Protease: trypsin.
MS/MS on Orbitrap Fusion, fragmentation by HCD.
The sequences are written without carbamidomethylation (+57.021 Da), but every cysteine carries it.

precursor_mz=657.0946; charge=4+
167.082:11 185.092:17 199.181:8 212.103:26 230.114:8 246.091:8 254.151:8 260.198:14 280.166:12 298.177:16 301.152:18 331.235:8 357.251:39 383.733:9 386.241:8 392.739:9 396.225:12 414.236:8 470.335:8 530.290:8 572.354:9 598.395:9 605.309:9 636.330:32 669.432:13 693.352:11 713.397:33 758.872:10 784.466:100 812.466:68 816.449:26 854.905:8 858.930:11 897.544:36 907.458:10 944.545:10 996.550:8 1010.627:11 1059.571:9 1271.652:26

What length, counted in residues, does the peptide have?
Peptide length = 25 residues.

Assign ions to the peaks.
260.198  y2 +LK
331.235  y3 +A
816.449  y8
944.545  y9 +K
1059.571  y10 +D
530.290  y10++
1271.652  y12 +PD
636.330  y12++
693.352  y13++ +N
758.872  y14++ +M
858.930  y16++ +SI
907.458  y17++ +P
605.309  y17+++
713.397  b7
812.466  b8 +V
996.550  b10 +PS
254.151  b3-H2O
784.466  a8
167.082  int PS-H2O
185.092  int PS
212.103  int NP
246.091  int MN
280.166  int PSI-H2O
298.177  int PSI
301.152  int DKG

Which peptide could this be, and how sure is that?
GTIIRDGVPSIMNPDDKGGLEEALK
Est. probability: 99%
Could also be: -

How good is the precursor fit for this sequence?
Theoretical m/z = 657.0943, thus error = +0.5 ppm.